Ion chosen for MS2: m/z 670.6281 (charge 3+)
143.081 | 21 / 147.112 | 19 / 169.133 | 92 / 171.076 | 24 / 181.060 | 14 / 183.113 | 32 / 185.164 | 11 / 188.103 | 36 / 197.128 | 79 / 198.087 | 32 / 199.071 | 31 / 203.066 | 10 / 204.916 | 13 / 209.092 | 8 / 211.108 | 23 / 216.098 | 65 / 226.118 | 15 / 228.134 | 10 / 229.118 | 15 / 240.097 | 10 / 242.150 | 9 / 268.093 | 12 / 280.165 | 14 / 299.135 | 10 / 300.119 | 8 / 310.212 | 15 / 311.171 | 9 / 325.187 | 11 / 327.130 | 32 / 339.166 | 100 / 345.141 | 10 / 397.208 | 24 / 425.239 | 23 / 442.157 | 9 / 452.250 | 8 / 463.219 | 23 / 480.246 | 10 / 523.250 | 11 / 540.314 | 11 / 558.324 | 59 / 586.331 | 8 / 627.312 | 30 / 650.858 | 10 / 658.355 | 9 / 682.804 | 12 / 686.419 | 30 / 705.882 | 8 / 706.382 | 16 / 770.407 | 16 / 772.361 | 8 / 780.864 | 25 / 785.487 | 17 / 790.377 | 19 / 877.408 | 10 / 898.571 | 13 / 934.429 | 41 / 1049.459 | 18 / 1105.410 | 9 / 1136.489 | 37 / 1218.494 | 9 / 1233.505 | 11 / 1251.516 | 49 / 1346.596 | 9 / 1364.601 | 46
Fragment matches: no ion series assigned
Match: unknown
Neutral mass: 2008.862 Da

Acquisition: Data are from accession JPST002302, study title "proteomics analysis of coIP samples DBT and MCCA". The origin of the sample is Mus musculus. Recorded for this sample: genotype: wild type; treatment: IgG control pull-down. The proteins underwent trypsin digestion. MS/MS on Q Exactive, fragmentation by HCD.